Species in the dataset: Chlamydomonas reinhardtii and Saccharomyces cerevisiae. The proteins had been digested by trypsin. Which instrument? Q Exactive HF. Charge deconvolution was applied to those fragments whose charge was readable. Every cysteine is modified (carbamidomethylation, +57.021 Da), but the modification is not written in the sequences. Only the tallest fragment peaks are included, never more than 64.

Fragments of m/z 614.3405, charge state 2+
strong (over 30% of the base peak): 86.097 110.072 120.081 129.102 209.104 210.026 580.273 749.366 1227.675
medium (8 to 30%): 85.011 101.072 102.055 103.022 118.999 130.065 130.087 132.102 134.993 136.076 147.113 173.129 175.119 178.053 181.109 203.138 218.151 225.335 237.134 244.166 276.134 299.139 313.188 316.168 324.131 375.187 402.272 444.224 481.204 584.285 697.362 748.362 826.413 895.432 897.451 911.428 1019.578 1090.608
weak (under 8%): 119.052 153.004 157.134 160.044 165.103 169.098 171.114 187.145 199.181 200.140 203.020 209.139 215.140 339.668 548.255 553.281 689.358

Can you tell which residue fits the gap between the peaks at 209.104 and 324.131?
The residue mass of aspartate (D) is 115.027, which matches the gap of 115.027.

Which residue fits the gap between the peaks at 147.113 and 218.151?
gap=71.038; residue=alanine (A); residue mass=71.037

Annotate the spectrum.
147.113 y1 +K | 218.151 y2 +A | 402.272 y4 +AL | 1019.578 y9 | 1090.608 y10 +A | 209.104 b2 +HA | 324.131 b3 +D | 584.285 b5 +IF | 697.362 b6 +I | 826.413 b7 +E | 897.451 b8 +A | 129.102 y1-H2O | 130.087 y1-NH3 | 200.140 y2-H2O | 181.109 a2 | 1227.675 precursor | 86.097 imm(L/I) | 102.055 imm(E) | 110.072 imm(H) | 120.081 imm(F)

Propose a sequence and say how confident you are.
HADIFIEALAK, probability 0.99

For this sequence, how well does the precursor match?
m/z calculated: 614.3402. Resulting error: +0.4 ppm.

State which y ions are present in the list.
y1, y2, y4, y9 and y10.

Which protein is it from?
4-aminobutyrate aminotransferase (UGA1, P17649, Saccharomyces cerevisiae), residues 456 to 466.